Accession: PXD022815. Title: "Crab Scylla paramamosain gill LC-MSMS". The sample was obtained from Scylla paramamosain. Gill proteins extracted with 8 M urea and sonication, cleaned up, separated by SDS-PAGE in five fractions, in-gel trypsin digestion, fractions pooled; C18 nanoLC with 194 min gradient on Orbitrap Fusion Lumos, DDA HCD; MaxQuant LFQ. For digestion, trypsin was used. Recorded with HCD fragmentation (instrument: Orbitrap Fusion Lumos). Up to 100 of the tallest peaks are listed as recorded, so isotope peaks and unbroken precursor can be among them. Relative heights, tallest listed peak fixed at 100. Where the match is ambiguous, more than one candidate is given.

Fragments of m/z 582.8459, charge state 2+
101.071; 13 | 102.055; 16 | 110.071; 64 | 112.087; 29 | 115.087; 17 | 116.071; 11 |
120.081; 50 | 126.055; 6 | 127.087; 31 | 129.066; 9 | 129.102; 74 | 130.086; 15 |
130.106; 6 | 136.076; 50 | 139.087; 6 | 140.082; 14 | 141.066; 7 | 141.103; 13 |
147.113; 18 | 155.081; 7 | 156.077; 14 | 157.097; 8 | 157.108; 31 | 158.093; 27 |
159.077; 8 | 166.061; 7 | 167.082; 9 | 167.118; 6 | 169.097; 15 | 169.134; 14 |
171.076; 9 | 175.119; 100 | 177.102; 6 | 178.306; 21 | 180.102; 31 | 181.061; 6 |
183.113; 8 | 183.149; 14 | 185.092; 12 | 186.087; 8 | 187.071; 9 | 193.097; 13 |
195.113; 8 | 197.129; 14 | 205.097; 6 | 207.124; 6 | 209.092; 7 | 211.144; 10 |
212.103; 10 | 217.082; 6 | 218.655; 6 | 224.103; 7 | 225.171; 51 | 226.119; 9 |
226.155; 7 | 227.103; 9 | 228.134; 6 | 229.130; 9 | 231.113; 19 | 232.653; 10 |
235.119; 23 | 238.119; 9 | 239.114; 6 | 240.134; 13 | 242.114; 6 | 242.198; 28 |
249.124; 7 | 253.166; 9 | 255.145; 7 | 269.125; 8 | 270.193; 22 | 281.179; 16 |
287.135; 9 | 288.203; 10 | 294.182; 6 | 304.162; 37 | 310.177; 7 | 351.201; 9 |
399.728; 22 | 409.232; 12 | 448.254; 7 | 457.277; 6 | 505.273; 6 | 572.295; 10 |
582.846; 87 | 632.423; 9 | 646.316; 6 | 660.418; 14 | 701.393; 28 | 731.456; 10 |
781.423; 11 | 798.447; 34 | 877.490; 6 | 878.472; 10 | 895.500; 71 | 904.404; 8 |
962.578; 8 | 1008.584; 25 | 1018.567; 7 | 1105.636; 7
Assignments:
175.119 → y(1) +R
505.273 → y(5)
701.393 → y(7) +PV
351.201 → y(7)^2
798.447 → y(8) +P
399.728 → y(8)^2
895.500 → y(9) +P
448.254 → y(9)^2
1008.584 → y(10) +L
270.193 → b(2) +RL
281.179 → b(5)^2 +PPP
660.418 → b(6) +V
731.456 → b(7) +A
157.108 → y(1)-H2O
158.093 → y(1)-NH3
229.130 → y(2)-NH3
781.423 → y(8)-NH3
877.490 → y(9)-H2O
878.472 → y(9)-NH3
253.166 → b(2)-NH3
242.198 → a(2)
632.423 → a(6)
582.846 → p^2
294.182 → PPV internal
112.087 → immonium R-NH3
Possible peptides:
1. RLPPPVATSAR	99%
Modified residues: none | Elemental formula: C51H89N17O14 | Theoretical neutral mass: 1163.6775 Da | Error: -0.2 ppm | Share of listed intensity explained: 37% | Bonds covered: 8 of 10 | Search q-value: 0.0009 | Protein: Cubilin (O3P69_001286, A0AAW0URK2) | Organism: Scylla paramamosain